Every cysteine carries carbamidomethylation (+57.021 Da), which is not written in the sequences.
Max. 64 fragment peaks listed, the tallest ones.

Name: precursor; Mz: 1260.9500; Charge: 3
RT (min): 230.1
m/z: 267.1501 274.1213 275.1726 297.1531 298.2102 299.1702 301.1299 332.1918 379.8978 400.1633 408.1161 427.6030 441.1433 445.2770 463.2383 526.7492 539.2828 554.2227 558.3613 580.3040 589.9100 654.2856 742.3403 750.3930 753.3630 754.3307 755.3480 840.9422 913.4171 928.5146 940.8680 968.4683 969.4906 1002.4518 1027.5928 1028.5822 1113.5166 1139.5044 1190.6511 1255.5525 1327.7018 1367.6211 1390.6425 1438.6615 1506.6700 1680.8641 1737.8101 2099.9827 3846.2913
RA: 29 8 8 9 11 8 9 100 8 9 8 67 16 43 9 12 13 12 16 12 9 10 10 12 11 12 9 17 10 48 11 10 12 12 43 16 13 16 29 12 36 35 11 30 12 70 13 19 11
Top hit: FFSDKETFHDIAQVASEFPGAQHYVGGNAALIGQK at M+1
Confidence in the match: toss-up, 60%
Competing matches: FFSDKETFHDIAQ[Deamidated]VASEFPGAQHYVGGNAALIGQK (long shot, 30%)
Source protein: ADP-dependent glucokinase (ADPGK, Q9BRR6); Residues: 132-166; Protein's organism: Homo sapiens
Peaks accounted for, taking the likeliest candidate: y3 332.19, y17 1680.86, y10 928.51, y4 445.28, y11 1027.59, y13 1327.70, b11 1367.62, b12 1438.66, a2 267.15, y12 1190.65, b18 2099.98, y17++ 840.94, b9 1139.50, y5 558.36, b8 1002.45, b6 754.33, int ALI 298.21, int FHD 400.16, int HY 301.13, y2 275.17, int AQV 299.17

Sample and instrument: Sample source (organism): Homo sapiens. The peptides come from proteins digested with trypsin. The data were collected using HCD fragmentation.